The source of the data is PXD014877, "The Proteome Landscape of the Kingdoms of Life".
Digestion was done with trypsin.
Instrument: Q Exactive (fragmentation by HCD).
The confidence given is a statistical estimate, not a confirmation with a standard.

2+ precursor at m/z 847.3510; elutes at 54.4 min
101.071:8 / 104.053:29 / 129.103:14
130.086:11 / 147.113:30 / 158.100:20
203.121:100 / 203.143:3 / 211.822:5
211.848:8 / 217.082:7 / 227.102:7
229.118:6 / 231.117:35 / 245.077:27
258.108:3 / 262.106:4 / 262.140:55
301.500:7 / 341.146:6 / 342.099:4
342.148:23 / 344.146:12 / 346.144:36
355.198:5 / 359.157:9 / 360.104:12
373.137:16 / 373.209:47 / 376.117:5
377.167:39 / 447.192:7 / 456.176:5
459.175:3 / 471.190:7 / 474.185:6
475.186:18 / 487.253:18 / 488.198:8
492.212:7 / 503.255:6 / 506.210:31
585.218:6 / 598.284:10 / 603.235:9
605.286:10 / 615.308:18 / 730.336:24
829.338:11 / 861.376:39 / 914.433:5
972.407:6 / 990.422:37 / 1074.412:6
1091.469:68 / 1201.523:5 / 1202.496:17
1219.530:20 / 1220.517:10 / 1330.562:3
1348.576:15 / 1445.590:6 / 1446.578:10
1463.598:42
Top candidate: MVDEQTEMDQNPEK (90%)
Modified residues: none
Chemical formula: C67H108N18O29S2
Calculated monoisotopic mass: 1692.6971 Da
Precursor mass error: -5.7 ppm
Matched intensity: 72%
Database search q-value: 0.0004
Protein's organism: Gallus gallus
Measured neutral mass: 1692.687 Da
Stretches of unproven order: M1-V2, P12-E13
Interpreted peaks: a2 at 203.121; y9 at 1091.469; y3 at 373.209; y12 at 1463.598; y7 at 861.376; y8 at 990.422; b3 at 346.144; b2 at 231.117; y1 at 147.113; immonium M at 104.053; int DE at 245.077; y6 at 730.336; y10 at 1219.530; y5 at 615.308; b4 at 475.186; y4 at 487.253; y10-NH3 at 1202.496; int DEQ at 373.137; y11 at 1348.576; y1-H2O at 129.103; int VDE at 344.146; y1-NH3 at 130.086; y12-NH3 at 1446.578; y5-NH3 at 598.284; int EQT at 359.157; int EQTE at 488.198; immonium Q at 101.071; int PE at 227.102; int DE-CO at 217.082; a4 at 447.192; int NPE at 341.146; y12-H2O at 1445.590; int DEQT at 474.185; y8-H2O at 972.407; y3-H2O at 355.198; y10-H2O at 1201.523; int EMD at 376.117; y11-H2O at 1330.562; int EQ at 258.108